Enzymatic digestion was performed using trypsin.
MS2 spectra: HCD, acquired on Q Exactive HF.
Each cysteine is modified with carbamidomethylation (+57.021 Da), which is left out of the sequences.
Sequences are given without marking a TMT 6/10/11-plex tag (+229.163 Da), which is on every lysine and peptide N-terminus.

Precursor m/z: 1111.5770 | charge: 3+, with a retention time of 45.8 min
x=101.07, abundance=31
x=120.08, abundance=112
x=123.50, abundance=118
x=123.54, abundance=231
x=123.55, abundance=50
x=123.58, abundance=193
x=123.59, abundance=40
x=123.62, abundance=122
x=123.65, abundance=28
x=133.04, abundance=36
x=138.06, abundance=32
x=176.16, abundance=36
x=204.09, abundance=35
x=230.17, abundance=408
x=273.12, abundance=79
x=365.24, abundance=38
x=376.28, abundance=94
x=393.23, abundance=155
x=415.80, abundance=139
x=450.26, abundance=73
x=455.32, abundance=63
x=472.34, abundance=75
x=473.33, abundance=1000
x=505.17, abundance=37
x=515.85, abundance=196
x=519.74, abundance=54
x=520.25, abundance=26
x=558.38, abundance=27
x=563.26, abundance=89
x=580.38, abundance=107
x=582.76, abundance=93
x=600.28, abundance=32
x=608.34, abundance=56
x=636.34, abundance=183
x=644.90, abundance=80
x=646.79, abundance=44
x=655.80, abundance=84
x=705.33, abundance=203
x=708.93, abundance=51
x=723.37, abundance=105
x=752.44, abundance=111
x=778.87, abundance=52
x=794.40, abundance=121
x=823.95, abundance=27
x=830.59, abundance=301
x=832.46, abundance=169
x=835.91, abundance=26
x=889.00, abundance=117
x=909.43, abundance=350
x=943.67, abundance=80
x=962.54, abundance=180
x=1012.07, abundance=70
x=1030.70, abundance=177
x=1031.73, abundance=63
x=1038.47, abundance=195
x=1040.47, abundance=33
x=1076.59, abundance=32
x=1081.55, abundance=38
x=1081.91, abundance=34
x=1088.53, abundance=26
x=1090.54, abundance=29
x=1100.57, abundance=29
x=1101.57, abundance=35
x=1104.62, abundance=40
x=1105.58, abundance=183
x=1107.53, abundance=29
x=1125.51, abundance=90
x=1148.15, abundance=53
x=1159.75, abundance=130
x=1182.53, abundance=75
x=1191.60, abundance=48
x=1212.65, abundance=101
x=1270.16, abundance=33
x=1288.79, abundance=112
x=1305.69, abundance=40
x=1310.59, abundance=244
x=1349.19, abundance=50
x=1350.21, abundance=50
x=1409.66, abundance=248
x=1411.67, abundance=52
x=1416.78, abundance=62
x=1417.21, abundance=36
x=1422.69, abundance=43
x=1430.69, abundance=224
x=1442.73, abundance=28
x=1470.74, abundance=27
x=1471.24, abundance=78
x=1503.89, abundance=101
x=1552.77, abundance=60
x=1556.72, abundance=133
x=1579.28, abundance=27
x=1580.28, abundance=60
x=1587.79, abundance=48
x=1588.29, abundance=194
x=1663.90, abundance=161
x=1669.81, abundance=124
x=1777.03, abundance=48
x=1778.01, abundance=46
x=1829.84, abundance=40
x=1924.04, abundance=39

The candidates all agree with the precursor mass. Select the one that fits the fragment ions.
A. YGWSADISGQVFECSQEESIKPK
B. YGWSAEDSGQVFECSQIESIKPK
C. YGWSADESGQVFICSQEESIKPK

Best fit: C

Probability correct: 0.99
Matched peaks:
y2: 473.33
intact tag: 230.17
b6: 909.43
y3: 830.59
b11: 1409.66
b10: 1310.59
b21²⁺: 1430.69
y5²⁺: 515.85
b7: 1038.47
b3: 636.34
parent-H2O³⁺: 1105.58
y12²⁺: 962.54
y5: 1030.70
y10²⁺: 832.46
y10: 1663.90
b1: 393.23
y3²⁺: 415.80
b12: 1556.72
y6: 1159.75
b13: 1669.81
b5: 794.40
y11²⁺: 889.00
y7: 1288.79
imm F: 120.08
y9²⁺: 752.44
y6²⁺: 580.38
b4: 723.37
y17²⁺: 1212.65
y9: 1503.89
y1: 376.28
b8: 1125.51
y7²⁺: 644.90
y4: 943.67
internal SGQ: 273.12
y22²⁺ 13C: 1471.24
y4²⁺: 472.34
b9: 1182.53
b2: 450.26
y13²⁺: 1012.07
y2-H2O: 455.32
a3: 608.34
y8²⁺: 708.93
y20²⁺: 1349.19
y15²⁺: 1104.62
y19²⁺: 1305.69
b14: 1829.84
y12: 1924.04
a1: 365.24
internal CSQE: 505.17
imm C(cam): 133.04
y18²⁺: 1270.16
imm Q: 101.07
internal SIK: 558.38
y10-NH3²⁺: 823.95
y22²⁺: 1470.74